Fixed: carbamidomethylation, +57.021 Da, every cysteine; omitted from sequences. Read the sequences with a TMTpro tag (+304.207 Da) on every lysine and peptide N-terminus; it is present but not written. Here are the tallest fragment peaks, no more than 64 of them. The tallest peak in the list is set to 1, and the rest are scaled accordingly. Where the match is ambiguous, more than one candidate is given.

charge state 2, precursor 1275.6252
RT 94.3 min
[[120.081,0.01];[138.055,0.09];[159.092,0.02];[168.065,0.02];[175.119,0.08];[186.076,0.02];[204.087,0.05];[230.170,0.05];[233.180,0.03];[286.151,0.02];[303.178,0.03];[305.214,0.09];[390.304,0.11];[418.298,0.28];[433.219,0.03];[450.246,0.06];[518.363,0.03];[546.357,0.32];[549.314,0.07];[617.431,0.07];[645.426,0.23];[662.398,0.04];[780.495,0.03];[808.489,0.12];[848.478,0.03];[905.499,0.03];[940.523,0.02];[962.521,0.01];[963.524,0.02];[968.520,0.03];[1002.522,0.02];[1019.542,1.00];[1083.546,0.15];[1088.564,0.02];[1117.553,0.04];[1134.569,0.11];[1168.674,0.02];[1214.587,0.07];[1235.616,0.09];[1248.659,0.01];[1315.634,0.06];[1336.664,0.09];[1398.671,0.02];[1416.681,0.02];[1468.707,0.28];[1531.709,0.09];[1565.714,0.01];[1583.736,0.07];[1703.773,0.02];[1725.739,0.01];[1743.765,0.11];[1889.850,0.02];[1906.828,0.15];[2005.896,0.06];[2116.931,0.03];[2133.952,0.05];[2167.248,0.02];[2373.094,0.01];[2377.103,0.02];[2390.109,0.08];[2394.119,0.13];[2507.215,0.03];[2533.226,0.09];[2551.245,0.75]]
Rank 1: LQVYCDMTTDGGGWIVFQR 99%
Intensity explained: 60%; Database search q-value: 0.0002; Source protein: Tenascin-R (Tnr, Q05546); Position in protein: 1162-1180; Organism: Rattus norvegicus; Observed mass: 2549.236 Da; Order not fixed by the main ion series: none
Identified fragments:
[[120.081,0.01] immonium F;[138.055,0.09] ?;[159.092,0.02] immonium W;[168.065,0.02] ?;[175.119,0.08] y1;[186.076,0.02] ?;[204.087,0.05] ?;[230.170,0.05] ?;[233.180,0.03] ?;[286.151,0.02] y2-17;[303.178,0.03] y2;[305.214,0.09] tag ion;[390.304,0.11] a1;[418.298,0.28] b1;[433.219,0.03] y3-17;[450.246,0.06] y3;[518.363,0.03] a2;[546.357,0.32] b2;[549.314,0.07] y4;[617.431,0.07] a3;[645.426,0.23] b3;[662.398,0.04] y5;[780.495,0.03] a4;[808.489,0.12] b4;[848.478,0.03] y6;[905.499,0.03] y7;[940.523,0.02] a5;[962.521,0.01] y8;[963.524,0.02] ?;[968.520,0.03] b5;[1002.522,0.02] y9-17;[1019.542,1.00] y9;[1083.546,0.15] b6;[1088.564,0.02] ?;[1117.553,0.04] ?;[1134.569,0.11] y10;[1168.674,0.02] ?;[1214.587,0.07] b7;[1235.616,0.09] y11;[1248.659,0.01] ?;[1315.634,0.06] b8;[1336.664,0.09] y12;[1398.671,0.02] b9-18;[1416.681,0.02] b9;[1468.707,0.28] ?;[1531.709,0.09] b10;[1565.714,0.01] y14-17;[1583.736,0.07] ?;[1703.773,0.02] ?;[1725.739,0.01] y15-17;[1743.765,0.11] ?;[1889.850,0.02] ?;[1906.828,0.15] ?;[2005.896,0.06] ?;[2116.931,0.03] ?;[2133.952,0.05] ?;[2167.248,0.02] ?;[2373.094,0.01] ?;[2377.103,0.02] ?;[2390.109,0.08] ?;[2394.119,0.13] ?;[2507.215,0.03] ?;[2533.226,0.09] ?;[2551.245,0.75] ?]

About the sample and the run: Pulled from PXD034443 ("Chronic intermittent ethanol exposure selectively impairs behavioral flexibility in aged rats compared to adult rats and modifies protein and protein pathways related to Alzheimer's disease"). Sample: Rattus norvegicus. Experimental condition: material: hippocampus; time: aged (70 weeks old at start); tmt mix: ethanol gavage and water gavage rats; fraction: 9. Proteins were proteolysed with trypsin. Instrument: Q Exactive HF.